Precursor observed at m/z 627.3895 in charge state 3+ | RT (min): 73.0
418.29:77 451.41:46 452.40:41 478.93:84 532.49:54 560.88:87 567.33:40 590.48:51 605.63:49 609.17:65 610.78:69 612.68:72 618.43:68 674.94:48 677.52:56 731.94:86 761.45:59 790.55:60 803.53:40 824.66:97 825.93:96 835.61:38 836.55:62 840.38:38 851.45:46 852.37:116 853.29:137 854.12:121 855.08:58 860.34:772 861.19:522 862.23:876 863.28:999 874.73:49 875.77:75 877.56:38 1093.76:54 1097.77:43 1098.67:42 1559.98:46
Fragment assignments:
ion	m/z
y(8)++	618.43
y(9)++	674.94
y(10)++	731.94
b(1)	418.29
b(2)	532.49
b(10)++	853.29
y(2)-NH3	590.48
y(3)-NH3	677.52
y(4)-NH3	790.55
b(6)-H2O++	478.93
Candidate peptides:
1. [TMTpro]-LNLNNTVLSK[TMTpro]R - high, 90%
Modifications: a TMTpro tag on the N-terminus and a TMTpro tag on K10
Chemical formula: C70[13C]14H148N20[15N]4O23
Mass error: -1.8 ppm
Matched intensity: 13%
Bond coverage: 4 of 10
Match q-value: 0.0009
Protein: Bifunctional glutamate/proline--tRNA ligase (EPRS1, P07814)

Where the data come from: The specimen is from Homo sapiens. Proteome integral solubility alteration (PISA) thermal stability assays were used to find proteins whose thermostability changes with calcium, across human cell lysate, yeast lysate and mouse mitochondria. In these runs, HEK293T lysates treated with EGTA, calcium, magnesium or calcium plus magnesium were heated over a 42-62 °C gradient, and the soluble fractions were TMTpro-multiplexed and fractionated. Sample details: strain: HEK293T; material: cell lysate, soluble fraction after heating; treatment: thermal gradient 42-62 °C (PISA); fraction: 3. Proteins were digested with trypsin. The instrument in this experiment was Orbitrap Eclipse; ions were fragmented by CID. Fragment masses are of low resolution, good to about 0.5 m/z.